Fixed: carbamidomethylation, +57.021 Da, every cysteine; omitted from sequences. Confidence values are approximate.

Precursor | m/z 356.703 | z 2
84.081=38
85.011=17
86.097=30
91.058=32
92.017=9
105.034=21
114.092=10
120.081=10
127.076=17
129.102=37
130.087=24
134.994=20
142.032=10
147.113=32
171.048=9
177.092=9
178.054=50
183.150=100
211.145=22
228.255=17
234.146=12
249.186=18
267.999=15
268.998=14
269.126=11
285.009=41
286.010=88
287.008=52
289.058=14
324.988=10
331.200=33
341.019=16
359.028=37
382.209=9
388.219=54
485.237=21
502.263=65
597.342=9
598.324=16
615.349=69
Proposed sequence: PLNGPSK [confident, 99%]
Intensity explained: 52%; Neutral mass: 711.391 Da; Stretches of unproven order: none
Explained peaks:
K-NH3 immonium 84.081
L/I immonium 86.097
y1-H2O 129.102
y1-NH3 130.087
y1 147.113
a2 183.150
b2 211.145
y2 234.146
int(NGP) 269.126
y3 331.200
b4 382.209
y4 388.219
y5-NH3 485.237
y5 502.263
y6-H2O 597.342
y6-NH3 598.324
y6 615.349

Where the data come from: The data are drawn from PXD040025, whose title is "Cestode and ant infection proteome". organism=Temnothorax nylanderi. Digested with trypsin. Tandem mass spectra were obtained on Q Exactive HF by means of HCD fragmentation.